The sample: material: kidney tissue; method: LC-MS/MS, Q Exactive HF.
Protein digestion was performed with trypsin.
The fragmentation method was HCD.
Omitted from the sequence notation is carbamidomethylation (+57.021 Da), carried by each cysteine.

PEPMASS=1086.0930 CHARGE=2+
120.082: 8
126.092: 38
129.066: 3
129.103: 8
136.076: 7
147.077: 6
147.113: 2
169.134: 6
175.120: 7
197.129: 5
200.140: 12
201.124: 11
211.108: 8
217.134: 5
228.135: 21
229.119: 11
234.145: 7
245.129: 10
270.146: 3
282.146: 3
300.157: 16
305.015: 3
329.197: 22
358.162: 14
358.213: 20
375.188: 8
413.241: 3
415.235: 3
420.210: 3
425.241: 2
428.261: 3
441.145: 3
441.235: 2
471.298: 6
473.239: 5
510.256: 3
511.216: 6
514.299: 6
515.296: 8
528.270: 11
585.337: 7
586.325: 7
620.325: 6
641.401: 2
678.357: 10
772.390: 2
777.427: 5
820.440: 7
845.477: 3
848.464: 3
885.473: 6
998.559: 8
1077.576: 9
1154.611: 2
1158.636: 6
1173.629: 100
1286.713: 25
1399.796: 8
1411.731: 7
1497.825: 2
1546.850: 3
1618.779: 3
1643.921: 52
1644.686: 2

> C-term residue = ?
Residue: arginine (R).

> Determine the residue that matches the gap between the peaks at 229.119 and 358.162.
The gap is 129.043, which matches glutamate (E), residue mass 129.043.

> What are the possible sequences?
* DLEK(+42.01)PFLLPVEAVYSVPGR, probability 95%

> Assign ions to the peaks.
ion	m/z
y(11)	1173.629
y(15)	1643.921
imm. K(ac)-NH3	126.092
y(12)	1286.713
y(3)	329.197
int. PFL	358.213
int. EK(+42.01)	300.157
b(3)	358.162
b(4)	528.270
a(2)	201.124
b(2)	229.119
int. PF	245.129
y(6)	678.357
parent-NH3^2	1077.576
y(13)	1399.796
b(2)-H2O	211.108
b(8)	998.559
imm. F	120.082
y(5)	515.296
y(1)	175.120
b(14)-NH3^2	820.440
imm. Y	136.076
int. PV-CO	169.134
int. PFLL	471.298
b(7)	885.473
int. PV	197.129
int. PF-CO	217.134
y(7)	777.427
int. EK(+42.01)-H2O	282.146
y(4)	428.261
int. K(+42.01)PF	415.235
y(8)	848.464
int. LEK(+42.01)	413.241
b(4)-H2O	510.256
b(6)	772.390

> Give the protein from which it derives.
Elongation factor Tu, mitochondrial (TUFM, P49411), residues 256 to 274.

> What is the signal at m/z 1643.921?
That's y(15) at m/z 1643.921, in other words the last 15 residues (PFLLPVEAVYSVPGR), charge 1+.

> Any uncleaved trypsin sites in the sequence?
No, none.

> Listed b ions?
b2, b3, b4, b6, b7 and b8.